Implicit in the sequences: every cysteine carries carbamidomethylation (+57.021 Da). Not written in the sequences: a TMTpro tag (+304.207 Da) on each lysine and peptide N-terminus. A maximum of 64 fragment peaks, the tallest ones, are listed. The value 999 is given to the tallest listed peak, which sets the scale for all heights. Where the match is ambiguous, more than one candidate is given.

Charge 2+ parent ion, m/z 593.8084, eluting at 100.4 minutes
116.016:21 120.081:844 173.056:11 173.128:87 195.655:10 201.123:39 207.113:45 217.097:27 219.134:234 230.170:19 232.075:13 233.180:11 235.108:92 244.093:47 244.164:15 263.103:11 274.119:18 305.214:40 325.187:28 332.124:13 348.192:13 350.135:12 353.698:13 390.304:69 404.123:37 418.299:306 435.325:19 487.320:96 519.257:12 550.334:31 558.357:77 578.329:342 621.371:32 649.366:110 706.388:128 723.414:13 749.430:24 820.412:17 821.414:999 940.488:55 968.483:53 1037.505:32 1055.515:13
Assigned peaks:
120.08: immonium F
173.06: int(GD)
201.12: y2-18
207.11: int(FS-28)
217.10: int(FS-18)
219.13: y2
232.08: int(CA)
235.11: int(FS)
244.09: int(AGD)
263.10: int(DF)
305.21: cleaved tag
332.12: int(DFS-18)
348.19: y3-18
350.14: int(DFS)
390.30: a1
404.12: int(CAGD)
418.30: b1
550.33: a2
578.33: b2
621.37: a3
649.37: b3
706.39: b4
821.41: b5
940.49: a6
968.48: b6
1037.51: b7-18
1055.52: b7
Match: ICAGDFSL (99%)
Formula: C46[13C]7H84N10[15N]2O16S
Monoisotopic mass: 1185.6025 Da
Taxon: Rattus norvegicus
Neutral mass: 1185.602 Da
Residues the ladder does not order: none

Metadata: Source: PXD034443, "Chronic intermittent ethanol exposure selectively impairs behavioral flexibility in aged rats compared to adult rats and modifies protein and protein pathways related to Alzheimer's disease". The sample was obtained from Rattus norvegicus. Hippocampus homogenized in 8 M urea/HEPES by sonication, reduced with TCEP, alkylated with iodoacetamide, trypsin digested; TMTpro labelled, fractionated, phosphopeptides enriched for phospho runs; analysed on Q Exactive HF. Experimental condition: material: hippocampus; time: young adult (8 weeks old at start); tmt mix: ethanol gavage and water gavage rats; fraction: 1. Protease for the digest: trypsin. MS instrument: Q Exactive HF.